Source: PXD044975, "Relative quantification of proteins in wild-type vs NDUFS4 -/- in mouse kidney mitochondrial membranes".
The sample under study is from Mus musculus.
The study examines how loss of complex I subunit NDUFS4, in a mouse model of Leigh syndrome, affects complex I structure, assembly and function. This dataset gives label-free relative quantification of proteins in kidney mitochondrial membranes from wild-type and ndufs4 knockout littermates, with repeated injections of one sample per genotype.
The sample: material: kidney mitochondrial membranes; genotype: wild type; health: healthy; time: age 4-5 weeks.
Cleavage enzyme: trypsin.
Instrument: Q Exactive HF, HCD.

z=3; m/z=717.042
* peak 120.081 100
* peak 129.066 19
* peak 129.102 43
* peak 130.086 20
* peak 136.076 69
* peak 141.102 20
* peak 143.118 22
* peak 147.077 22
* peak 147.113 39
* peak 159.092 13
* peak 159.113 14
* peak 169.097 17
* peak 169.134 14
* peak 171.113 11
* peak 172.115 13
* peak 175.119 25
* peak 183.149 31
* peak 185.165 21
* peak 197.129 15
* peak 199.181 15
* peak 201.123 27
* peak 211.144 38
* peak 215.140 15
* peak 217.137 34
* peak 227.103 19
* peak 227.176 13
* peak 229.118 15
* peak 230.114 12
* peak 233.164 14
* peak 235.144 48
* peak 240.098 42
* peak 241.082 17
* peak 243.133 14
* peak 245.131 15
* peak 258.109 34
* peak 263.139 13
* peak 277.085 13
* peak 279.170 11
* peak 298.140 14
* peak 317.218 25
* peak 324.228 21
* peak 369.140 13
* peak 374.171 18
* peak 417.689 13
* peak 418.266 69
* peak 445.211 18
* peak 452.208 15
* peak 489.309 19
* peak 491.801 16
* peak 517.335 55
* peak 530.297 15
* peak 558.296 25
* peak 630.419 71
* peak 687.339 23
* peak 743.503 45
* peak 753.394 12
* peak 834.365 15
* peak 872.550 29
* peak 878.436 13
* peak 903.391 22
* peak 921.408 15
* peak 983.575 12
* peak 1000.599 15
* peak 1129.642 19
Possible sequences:
- APEFIEM[+15.9949]SVEQEILVTGIK: confident, 99%
Modified residues: oxidation on M7
Elemental formula: C96H157N21O32S
Theoretical neutral mass: 2148.1024 Da
Cleavages seen: 16 of 18
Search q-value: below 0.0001
Measured neutral mass: 2148.104 Da
Peptide ends: one end was not made by the enzyme
Residues whose order the peaks leave open: A1-P2, G17-I18
Annotation: imm(F) at 120.081, y1-H2O at 129.102, y1-NH3 at 130.086, a2 at 141.102, internal GI-CO at 143.118, y1 at 147.113, y3++ at 159.113, b2 at 169.097, internal GI at 171.113, internal IL-CO at 199.181, y4-NH3++ at 201.123, internal IE-CO at 215.140, internal PE at 227.103, internal IL at 227.176, internal VE at 229.118, internal EQ-CO at 230.114, internal EQ-H2O at 240.098, internal IE at 243.133, internal EQ at 258.109, internal EM[+15.9949] at 277.085, b3 at 298.140, y3 at 317.218, internal PEF at 374.171, y4 at 418.266, b4 at 445.211, y9-H2O++ at 491.801, y5 at 517.335, a5 at 530.297, b5 at 558.296, y6 at 630.419, b6 at 687.339, y7 at 743.503, b7 at 834.365, y8 at 872.550, b8-H2O at 903.391, b8 at 921.408, y9-NH3 at 983.575, y9 at 1000.599, y10 at 1129.642